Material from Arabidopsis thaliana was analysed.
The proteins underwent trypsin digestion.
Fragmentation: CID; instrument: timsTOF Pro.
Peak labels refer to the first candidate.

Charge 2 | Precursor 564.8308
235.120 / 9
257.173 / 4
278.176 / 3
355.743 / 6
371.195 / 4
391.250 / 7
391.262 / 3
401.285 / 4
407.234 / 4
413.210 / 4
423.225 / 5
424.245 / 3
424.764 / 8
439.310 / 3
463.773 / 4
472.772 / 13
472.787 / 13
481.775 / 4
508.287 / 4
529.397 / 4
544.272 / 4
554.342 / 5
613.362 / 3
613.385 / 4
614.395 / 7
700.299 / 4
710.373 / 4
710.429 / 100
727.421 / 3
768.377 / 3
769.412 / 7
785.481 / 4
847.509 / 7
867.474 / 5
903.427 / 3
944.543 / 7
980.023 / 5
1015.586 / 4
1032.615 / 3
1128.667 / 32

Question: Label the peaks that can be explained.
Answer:
* 235.120 = internal-PH
* 401.285 = y3
* 423.225 = internal-PPDL
* 424.245 = y7++
* 463.773 = y8-H2O++
* 472.772 = y8++
* 508.287 = y9++
* 613.362 = y5
* 710.373 = b7-H2O
* 710.429 = y6
* 944.543 = y8
* 1015.586 = y9

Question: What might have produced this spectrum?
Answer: {"LAPHPPDLIR": "99%"}

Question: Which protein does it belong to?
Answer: SET domain-containing protein (AN1_LOCUS2610, A0A654ECW4), residues 29 to 38 (not unique: other genes encoding it, 3).

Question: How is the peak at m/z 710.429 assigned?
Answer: The ion y6 accounts for m/z 710.429: the last 6 residues (PPDLIR), charge 1+.